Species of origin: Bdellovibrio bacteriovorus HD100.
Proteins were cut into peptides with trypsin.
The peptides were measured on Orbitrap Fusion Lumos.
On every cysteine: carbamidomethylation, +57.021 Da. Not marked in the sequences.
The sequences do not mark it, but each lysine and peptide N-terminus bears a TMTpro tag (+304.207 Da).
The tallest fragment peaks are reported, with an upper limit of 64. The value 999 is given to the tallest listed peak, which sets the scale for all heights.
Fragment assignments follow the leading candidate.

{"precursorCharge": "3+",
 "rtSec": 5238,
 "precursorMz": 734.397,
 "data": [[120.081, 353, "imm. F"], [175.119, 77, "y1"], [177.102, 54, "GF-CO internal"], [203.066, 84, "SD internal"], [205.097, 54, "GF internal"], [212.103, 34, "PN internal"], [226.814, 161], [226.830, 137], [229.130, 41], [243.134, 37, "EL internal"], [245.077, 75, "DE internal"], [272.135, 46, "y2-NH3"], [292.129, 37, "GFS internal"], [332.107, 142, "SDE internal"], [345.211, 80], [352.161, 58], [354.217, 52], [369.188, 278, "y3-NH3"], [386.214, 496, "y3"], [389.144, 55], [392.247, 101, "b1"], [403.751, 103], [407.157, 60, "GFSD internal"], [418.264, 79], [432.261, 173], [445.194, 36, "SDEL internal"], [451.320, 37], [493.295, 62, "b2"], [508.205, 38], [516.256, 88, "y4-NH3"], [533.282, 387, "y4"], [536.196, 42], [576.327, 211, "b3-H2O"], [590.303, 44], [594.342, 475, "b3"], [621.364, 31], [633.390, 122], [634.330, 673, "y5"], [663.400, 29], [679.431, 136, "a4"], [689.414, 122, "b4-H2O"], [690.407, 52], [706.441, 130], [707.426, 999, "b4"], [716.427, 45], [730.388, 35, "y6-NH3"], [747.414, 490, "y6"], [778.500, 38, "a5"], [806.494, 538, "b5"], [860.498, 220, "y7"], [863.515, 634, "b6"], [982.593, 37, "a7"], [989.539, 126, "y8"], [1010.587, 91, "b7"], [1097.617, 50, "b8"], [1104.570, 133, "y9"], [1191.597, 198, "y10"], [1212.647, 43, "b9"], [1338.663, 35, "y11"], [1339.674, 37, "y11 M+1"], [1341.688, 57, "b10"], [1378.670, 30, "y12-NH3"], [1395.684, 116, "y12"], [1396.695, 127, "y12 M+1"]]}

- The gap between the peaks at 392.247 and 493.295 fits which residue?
  A difference of 101.048 is observed; it matches threonine (T), residue mass 101.048.

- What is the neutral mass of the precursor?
  2200.169 Da, from (m/z − 1.00728) × 3.

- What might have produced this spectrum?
  STTLVGFSDELITFPNR, high